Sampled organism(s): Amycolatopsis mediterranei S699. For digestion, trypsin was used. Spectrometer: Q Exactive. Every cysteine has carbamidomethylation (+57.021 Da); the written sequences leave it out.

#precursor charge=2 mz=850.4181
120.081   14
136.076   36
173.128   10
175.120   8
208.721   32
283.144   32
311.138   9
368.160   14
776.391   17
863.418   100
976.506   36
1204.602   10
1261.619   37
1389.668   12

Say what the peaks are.
y1+ = 175.120, y7+ = 776.391, y8+ = 863.418, y9+ = 976.506, y11+ = 1204.602, y12+ = 1261.619, b2+ = 311.138, b3+ = 368.160, a2+ = 283.144, Imm-F = 120.081, Imm-Y = 136.076

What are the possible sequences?
YFGAGDLISSATDLNR (secure, 99%)